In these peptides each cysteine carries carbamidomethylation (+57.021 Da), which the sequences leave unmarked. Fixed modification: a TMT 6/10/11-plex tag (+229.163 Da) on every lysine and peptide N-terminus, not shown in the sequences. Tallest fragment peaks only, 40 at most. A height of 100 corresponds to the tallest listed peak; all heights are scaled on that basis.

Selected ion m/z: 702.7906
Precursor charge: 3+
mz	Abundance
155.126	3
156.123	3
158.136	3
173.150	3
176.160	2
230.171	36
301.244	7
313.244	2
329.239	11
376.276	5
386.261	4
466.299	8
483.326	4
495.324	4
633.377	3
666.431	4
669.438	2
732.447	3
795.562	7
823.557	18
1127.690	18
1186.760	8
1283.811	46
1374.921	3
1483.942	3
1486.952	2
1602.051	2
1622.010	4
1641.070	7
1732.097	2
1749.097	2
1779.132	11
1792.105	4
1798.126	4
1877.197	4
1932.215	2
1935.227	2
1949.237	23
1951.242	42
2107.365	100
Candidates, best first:
1. VHKPPKVQEK, 0.99
Mods: only the fixed ones | Mass error: +0.2 ppm | Share of listed intensity explained: 39% | Bond coverage: 8 of 9 | Measured neutral mass: 2105.350 Da | Residues whose order the peaks leave open: P5-K6
Assignments: 1283.811 (y7); 230.171 (whole tag); 823.557 (b3); 329.239 (b1); 1186.760 (y6); 466.299 (b2); 1641.070 (y8); 795.562 (a3); 301.244 (a1); 376.276 (y1); 633.377 (y3); 1374.921 (b6); 732.447 (y4); 1602.051 (b8)

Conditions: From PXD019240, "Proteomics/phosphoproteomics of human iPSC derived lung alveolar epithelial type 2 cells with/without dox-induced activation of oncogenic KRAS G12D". In terms of species, the sample is from Homo sapiens. Recorded for this sample: strain: iPSC line with NKX2-1 GFP and SFTPC tdTomato reporters; material: iPSC-derived alveolar epithelial type 2 cells; genotype: doxycycline-inducible KRAS G12D in AAVS1; extract: whole proteome; tmt mix: doxycycline vs vehicle. The digesting enzyme was trypsin. Instrument used: Q Exactive HF-X. Charge deconvolution was applied to those fragments whose charge was readable.